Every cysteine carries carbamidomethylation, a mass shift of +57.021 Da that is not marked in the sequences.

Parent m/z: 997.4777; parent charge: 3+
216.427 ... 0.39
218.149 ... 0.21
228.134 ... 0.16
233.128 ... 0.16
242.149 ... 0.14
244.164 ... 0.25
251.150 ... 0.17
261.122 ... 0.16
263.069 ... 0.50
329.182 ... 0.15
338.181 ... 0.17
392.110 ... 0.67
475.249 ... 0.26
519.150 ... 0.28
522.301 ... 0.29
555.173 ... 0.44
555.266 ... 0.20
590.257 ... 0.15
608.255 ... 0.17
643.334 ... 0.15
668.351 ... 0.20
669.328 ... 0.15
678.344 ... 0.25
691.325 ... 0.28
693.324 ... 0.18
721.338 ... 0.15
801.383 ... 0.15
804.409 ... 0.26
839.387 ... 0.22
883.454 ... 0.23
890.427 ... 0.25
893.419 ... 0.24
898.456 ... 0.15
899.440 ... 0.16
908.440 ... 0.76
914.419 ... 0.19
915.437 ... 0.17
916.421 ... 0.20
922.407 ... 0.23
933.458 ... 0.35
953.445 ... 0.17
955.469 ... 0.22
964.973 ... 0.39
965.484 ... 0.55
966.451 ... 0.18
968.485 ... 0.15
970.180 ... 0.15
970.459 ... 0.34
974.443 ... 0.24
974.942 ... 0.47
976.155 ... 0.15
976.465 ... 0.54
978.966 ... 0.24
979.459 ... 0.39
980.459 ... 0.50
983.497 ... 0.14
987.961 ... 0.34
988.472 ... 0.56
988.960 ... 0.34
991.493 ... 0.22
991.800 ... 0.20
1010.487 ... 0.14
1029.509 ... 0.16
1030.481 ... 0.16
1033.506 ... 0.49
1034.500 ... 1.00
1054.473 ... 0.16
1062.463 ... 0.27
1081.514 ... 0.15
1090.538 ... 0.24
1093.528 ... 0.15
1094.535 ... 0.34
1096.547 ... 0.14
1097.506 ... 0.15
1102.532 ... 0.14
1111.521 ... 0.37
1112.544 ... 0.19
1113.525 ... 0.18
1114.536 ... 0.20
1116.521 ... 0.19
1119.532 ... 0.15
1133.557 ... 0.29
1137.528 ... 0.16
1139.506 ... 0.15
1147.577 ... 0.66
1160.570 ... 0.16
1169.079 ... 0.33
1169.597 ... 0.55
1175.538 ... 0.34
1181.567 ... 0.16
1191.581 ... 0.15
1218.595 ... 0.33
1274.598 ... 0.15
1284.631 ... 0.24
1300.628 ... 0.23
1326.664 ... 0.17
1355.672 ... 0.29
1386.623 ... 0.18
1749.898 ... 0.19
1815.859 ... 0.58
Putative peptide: M(ox)DEYVASLHLPTFDAHLTELTDEQAK, 99%
Modifications: oxidation on M1
Explained intensity: 45%
Bonds covered: 17 of 25
Observed mass: 2989.411 Da
Order taken from the database: M1-D2, S7-L8, P11-D14, T21-D22, E23-Q24, A25-K26
Annotated peaks:
218.149  y2
263.069  b2
329.182  y3-NH3
338.181  int SLH
392.110  b3
475.249  y4
555.173  b4
669.328  y12-H2O²⁺
678.344  y12²⁺
691.325  y6
804.409  y7
899.440  y16-H2O²⁺
908.440  y16²⁺
915.437  y8-H2O
916.421  y8-NH3
922.407  b16²⁺
933.458  y8
964.973  y17²⁺
965.484  y17²⁺ isotope
978.966  b17²⁺
979.459  b17²⁺ isotope
991.800  precursor-NH3³⁺
1033.506  y18²⁺
1034.500  y9
1062.463  b9
1133.557  y20²⁺
1147.577  y10
1160.570  y21-NH3²⁺
1169.079  y21²⁺
1175.538  b10
1218.595  y22²⁺
1284.631  y11
1355.672  y12
1815.859  y16

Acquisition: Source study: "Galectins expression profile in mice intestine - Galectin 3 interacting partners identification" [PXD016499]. Sample organism: Mus musculus. Peptides were produced with trypsin as the protease. Method used for fragmentation: HCD.